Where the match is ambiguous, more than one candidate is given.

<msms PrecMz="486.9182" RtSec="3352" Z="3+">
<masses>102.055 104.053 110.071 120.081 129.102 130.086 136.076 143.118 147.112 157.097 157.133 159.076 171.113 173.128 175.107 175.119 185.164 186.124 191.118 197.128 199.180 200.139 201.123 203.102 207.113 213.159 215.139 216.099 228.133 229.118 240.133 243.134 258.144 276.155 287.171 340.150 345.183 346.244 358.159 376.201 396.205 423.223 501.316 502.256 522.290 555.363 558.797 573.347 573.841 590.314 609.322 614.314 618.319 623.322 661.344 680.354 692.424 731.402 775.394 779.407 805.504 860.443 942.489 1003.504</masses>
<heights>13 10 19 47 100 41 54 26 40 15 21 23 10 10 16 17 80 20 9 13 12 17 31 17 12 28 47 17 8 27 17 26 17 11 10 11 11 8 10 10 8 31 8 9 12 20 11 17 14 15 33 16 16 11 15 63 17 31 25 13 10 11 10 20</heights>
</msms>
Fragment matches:
y1 +K: 147.112
y2 +E: 276.155
y3 +F: 423.223
y4 +V: 522.290
y5 +S: 609.322
y6 +A: 680.354
y8 +YV: 942.489
b2 +TT: 203.102
y1-H2O: 129.102
y1-NH3: 130.086
y2-H2O: 258.144
a2: 175.107
internal-TGK: 287.171
imm. E: 102.055
imm. F: 120.081
imm. Y: 136.076
Suggested sequence: TTGKEYVASVFEK
Est. probability: 90%
Modifications: none
Elemental formula: C66H103N15O22
Calculated mass: 1457.7402 Da
Precursor mass error: -5.1 ppm
Intensity explained: 38%
Measured neutral mass: 1457.733 Da

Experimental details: Proteolytic enzyme: trypsin.